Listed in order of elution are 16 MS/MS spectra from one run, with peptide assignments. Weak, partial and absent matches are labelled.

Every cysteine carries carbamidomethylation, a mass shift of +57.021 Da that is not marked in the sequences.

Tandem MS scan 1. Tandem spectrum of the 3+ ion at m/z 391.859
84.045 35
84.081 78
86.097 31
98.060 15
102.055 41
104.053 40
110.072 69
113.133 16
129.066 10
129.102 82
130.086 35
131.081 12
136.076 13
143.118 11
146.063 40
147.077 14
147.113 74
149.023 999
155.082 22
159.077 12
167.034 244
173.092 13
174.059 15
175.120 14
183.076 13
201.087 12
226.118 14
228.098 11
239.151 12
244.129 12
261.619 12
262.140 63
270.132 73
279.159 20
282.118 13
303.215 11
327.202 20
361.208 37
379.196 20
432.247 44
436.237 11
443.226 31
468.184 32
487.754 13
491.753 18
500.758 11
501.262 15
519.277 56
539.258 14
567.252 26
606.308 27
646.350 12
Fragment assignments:
y1 147.11
y5 519.28
y8^2 436.24
y9^2 500.76
b1 174.06
y1-H2O 129.10
y1-NH3 130.09
y5-H2O 501.26
y9-H2O^2 491.75
a1 146.06
imm. E-H2O 84.05
imm. K-NH3 84.08
imm. E 102.06
imm. M 104.05
imm. H 110.07
Best hit: (ac)-MESHKPSTSK, 0.90
Monoisotopic mass: 1172.5496 Da
Bond coverage: 4 of 9

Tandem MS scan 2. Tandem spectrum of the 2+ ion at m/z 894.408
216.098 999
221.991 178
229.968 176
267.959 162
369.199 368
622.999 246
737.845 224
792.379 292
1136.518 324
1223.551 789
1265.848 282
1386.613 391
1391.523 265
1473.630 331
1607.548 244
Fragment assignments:
y3 369.20
y7 792.38
y10 1136.52
y11 1223.55
y12 1386.61
b2 216.10
Best hit: SQVSYSTQDNTAHGHR, 0.90
Monoisotopic mass: 1786.7983 Da
Bond coverage: 6 of 15

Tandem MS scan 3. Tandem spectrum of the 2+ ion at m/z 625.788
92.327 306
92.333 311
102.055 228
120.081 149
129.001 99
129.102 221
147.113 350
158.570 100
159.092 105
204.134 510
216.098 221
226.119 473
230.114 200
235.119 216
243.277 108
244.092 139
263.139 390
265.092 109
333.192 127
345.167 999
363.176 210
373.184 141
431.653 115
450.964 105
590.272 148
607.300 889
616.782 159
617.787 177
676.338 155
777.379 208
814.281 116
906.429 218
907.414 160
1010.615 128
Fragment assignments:
y1 147.11
y2 333.19
y5 676.34
y6 777.38
y7 906.43
b2 216.10
y1-H2O 129.10
precursor-H2O^2 616.78
imm. E 102.06
imm. W 159.09
Best hit: QSEETTQNWK, 0.99
Monoisotopic mass: 1249.5575 Da
Bond coverage: 6 of 9

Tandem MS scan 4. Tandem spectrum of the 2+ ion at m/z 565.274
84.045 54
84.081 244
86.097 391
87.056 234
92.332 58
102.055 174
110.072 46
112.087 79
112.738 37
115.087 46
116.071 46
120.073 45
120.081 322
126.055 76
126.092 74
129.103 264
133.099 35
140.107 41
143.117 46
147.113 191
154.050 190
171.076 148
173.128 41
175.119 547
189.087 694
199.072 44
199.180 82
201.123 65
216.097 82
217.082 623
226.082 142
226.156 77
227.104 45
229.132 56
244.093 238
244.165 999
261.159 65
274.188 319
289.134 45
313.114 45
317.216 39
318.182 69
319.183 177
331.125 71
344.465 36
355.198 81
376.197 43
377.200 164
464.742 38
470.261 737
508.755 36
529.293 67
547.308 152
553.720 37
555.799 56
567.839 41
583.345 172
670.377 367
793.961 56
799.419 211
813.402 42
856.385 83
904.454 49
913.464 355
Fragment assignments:
y1 147.11
y2 244.17
y4 470.26
y5 583.35
y6 670.38
y7 799.42
y8 913.46
b2 217.08
b3 331.13
y1-H2O 129.10
y2-H2O 226.16
y3-H2O 355.20
b2-H2O 199.07
b3-H2O 313.11
a2 189.09
internal SL-CO 173.13
internal SL 201.12
internal EN-CO 216.10
internal EN-H2O 226.08
internal PE 227.10
internal EN 244.09
imm. E-H2O 84.05
imm. K-NH3 84.08
imm. L/I 86.10
imm. N 87.06
imm. E 102.06
Best hit: SENESLPEPK, 0.99
Monoisotopic mass: 1128.5299 Da
Bond coverage: 7 of 9

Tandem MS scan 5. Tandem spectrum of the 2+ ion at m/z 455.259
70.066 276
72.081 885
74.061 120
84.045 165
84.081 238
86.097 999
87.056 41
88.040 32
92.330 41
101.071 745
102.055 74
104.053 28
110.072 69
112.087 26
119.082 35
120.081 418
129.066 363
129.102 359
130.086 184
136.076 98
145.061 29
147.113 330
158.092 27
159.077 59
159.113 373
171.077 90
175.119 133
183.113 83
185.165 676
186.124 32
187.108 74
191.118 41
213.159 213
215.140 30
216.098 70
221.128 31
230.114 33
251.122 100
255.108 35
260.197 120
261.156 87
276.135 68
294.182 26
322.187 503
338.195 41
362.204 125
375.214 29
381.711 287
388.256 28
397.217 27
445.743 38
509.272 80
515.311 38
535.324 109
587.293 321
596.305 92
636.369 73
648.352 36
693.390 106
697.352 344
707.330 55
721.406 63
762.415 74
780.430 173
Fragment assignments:
y1 147.11
y2 261.16
y3 362.20
y4 509.27
y5 596.31
y6 697.35
b2 213.16
y1-H2O 129.10
y1-NH3 130.09
a2 185.17
internal LT 215.14
internal TN 216.10
imm. V 72.08
imm. T 74.06
imm. K-NH3 84.08
imm. L/I 86.10
imm. N 87.06
imm. F 120.08
Best hit: VLTSFTNK, 0.99
Monoisotopic mass: 908.4967 Da
Bond coverage: 6 of 7

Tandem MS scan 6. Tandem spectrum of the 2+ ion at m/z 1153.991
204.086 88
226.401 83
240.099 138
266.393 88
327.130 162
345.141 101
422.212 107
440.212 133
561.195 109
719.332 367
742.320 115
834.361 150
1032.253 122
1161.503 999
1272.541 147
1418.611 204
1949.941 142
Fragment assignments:
y7 719.33
y8 834.36
y11 1161.50
y13 1418.61
b3 345.14
y12-NH3 1272.54
b2-H2O 240.10
b3-H2O 327.13
b4-H2O 440.21
b7-H2O 742.32
Best hit: EQSICAAEEQPTEDGQSDANK, 0.90
Monoisotopic mass: 2305.9605 Da
Bond coverage: 5 of 20

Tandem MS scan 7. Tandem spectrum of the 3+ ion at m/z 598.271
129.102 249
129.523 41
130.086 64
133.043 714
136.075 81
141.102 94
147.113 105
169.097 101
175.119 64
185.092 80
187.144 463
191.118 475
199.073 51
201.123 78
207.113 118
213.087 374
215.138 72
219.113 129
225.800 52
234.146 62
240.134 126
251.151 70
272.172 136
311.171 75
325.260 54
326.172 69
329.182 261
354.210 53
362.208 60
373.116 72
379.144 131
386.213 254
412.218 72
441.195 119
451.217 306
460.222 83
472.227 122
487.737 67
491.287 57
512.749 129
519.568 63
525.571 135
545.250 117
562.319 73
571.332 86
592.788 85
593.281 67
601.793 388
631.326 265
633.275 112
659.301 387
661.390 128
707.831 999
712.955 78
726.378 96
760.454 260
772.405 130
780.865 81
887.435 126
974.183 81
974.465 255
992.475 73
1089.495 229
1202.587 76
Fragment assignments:
y1 175.12
y2 272.17
y3 386.21
y5 571.33
y7 772.41
y8 887.44
y9 974.47
y9^2 487.74
y10 1089.50
y10^2 545.25
y11 1202.59
y11^2 601.79
y12^2 659.30
y13^2 707.83
y13^3 472.23
y14^3 525.57
b2 219.11
b3 379.14
y11-H2O^2 592.79
y11-NH3^2 593.28
a2 191.12
internal PD-CO 185.09
internal PD 213.09
internal PDL 326.17
internal CPD 373.12
imm. C(cam) 133.04
Best hit: AFCPDLDSDNSGKNPR, 0.99
Monoisotopic mass: 1791.7846 Da
Bond coverage: 12 of 15

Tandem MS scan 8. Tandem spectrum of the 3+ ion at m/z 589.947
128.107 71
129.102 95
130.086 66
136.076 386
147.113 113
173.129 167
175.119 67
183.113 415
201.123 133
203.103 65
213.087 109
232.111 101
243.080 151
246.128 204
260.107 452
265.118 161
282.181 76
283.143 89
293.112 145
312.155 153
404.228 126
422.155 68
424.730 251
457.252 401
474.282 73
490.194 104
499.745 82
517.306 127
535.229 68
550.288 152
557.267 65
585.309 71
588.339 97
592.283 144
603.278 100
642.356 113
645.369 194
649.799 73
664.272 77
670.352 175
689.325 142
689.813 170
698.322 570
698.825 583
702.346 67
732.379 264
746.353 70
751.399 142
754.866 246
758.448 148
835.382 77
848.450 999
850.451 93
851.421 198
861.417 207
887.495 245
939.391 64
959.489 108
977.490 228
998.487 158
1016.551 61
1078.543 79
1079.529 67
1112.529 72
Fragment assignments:
y1 175.12
y4 457.25
y5 585.31
y6 732.38
y7 861.42
y8 998.49
y8^2 499.75
y9 1112.53
y10^2 592.28
y11^2 649.80
y12^2 698.32
y13^2 754.87
b2 260.11
y12-H2O^2 689.33
y12-NH3^2 689.81
y13-NH3^2 746.35
a2 232.11
internal PDANH 535.23
internal PDANHE 664.27
y12^2+i 698.83
Best hit: VCLPDANHEFQPGQR, 0.99
Monoisotopic mass: 1766.8159 Da
Bond coverage: 11 of 14

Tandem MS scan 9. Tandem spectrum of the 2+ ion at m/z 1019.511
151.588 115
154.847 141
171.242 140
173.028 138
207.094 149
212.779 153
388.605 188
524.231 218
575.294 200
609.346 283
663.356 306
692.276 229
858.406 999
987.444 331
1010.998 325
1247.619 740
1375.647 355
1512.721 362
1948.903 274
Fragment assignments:
y6 575.29
y9 858.41
y10 987.44
y12 1247.62
y13 1375.65
y14 1512.72
b6 663.36
precursor-NH3^2 1011.00
Best hit: GILNQHQFLEGPEGTGNAR, 0.90
Monoisotopic mass: 2037.0028 Da
Bond coverage: 6 of 18

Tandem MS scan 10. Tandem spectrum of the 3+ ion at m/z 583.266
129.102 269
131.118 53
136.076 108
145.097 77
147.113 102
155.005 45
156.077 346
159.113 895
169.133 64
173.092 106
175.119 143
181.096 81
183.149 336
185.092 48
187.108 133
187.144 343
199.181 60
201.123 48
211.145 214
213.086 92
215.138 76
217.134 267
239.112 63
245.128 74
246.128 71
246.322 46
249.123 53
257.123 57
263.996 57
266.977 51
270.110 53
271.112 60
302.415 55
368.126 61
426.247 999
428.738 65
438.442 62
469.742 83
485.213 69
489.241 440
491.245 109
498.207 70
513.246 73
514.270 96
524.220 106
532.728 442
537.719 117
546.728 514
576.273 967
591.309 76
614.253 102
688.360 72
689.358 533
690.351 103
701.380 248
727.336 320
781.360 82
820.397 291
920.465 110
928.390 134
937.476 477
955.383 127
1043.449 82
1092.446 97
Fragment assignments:
y1 175.12
y4 489.24
y5 576.27
y6 689.36
y7 820.40
b2 173.09
b9 928.39
a2 145.10
internal DGP 270.11
Best hit: TAEDGPDLEMLSGQER, 0.90
Monoisotopic mass: 1746.7730 Da
Bond coverage: 6 of 15

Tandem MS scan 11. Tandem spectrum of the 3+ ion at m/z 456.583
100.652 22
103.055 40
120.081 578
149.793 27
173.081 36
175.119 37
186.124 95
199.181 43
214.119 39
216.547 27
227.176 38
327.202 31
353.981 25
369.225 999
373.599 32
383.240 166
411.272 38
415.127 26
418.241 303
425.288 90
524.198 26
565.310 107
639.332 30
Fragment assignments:
y1 175.12
y4 418.24
y5 565.31
b2 214.12
b3 327.20
b6-NH3 639.33
a2 186.12
internal LI-CO 199.18
internal LI 227.18
imm. F 120.08
Best hit: NVLITDFFGSVR, 0.90
Monoisotopic mass: 1366.7245 Da
Bond coverage: 5 of 11

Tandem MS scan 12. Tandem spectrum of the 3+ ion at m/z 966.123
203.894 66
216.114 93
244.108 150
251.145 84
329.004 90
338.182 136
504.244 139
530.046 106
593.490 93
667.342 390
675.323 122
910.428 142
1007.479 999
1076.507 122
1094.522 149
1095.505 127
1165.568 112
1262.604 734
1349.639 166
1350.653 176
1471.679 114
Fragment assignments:
y2 338.18
y5 667.34
y8 910.43
y9 1007.48
y9^2 504.24
y10 1094.52
y12 1262.60
y13 1349.64
y13^2 675.32
b10 1076.51
internal GW-CO 216.11
internal GW 244.11
y13+i 1350.65
Best hit: VSFTPDGCVLVGWESPASPGADISEYR, 0.90
Monoisotopic mass: 2895.3385 Da
Bond coverage: 8 of 26

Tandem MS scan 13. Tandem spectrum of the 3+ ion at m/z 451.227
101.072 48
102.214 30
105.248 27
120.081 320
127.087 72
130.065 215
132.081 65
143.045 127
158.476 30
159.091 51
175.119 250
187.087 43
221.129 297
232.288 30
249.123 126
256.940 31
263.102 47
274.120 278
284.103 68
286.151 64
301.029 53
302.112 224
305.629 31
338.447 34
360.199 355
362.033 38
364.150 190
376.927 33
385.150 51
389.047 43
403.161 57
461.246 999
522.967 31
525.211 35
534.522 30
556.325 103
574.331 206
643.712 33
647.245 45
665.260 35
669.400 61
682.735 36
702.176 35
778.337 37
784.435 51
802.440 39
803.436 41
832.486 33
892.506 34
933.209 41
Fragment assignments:
y1 175.12
y3 360.20
y4 461.25
y5 574.33
y7 802.44
b2 302.11
b3 403.16
b5 665.26
b6 778.34
y2-NH3 286.15
y5-H2O 556.33
y6-H2O 669.40
y7-H2O 784.44
b2-H2O 284.10
b3-H2O 385.15
b5-H2O 647.25
a2 274.12
internal TF-CO 221.13
internal TF 249.12
internal FD 263.10
internal TFD 364.15
imm. Q 101.07
imm. F 120.08
imm. W 159.09
Best hit: DWTFDLLTGQR, 0.99
Monoisotopic mass: 1350.6568 Da
Bond coverage: 8 of 10

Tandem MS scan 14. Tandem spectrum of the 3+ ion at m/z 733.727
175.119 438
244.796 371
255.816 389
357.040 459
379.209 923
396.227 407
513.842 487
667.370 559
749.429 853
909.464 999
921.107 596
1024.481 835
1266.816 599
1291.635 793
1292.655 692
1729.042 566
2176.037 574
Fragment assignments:
y1 175.12
y3 379.21
y7 749.43
y8 909.46
y9 1024.48
y12 1291.64
b6 667.37
Best hit: TQQPLVLQGPLDCGSLLGFR, 0.90
Monoisotopic mass: 2198.1518 Da
Bond coverage: 7 of 19

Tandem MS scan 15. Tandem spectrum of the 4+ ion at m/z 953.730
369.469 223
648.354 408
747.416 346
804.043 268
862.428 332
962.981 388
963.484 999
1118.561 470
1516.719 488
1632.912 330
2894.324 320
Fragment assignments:
y6 747.42
y10 1118.56
y13 1516.72
y17^2 962.98
Best hit: SNGLGPVLSGNTAYPVISCPPITPDWGAQDVWSSLR, 0.60

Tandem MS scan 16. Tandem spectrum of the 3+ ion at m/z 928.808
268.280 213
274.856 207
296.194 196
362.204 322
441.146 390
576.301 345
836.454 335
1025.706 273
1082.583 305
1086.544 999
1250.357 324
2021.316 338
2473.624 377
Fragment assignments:
y4 362.20
y6 576.30
y8 836.45
y10 1086.54
b3-H2O 296.19
Best hit: LSILLDQVAEMQDELSYFLVDSAGK, 0.60

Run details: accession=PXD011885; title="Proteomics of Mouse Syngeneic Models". The sample was taken from Mus musculus. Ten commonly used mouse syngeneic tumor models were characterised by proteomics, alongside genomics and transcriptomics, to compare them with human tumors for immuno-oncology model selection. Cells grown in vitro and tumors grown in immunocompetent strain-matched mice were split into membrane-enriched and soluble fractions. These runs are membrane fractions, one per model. Sample conditions: strain: 4T1; tumor type: breast cancer; extract: membrane-enriched fraction. The proteins underwent trypsin digestion. The instrument in this experiment was Q Exactive; ions were fragmented by HCD.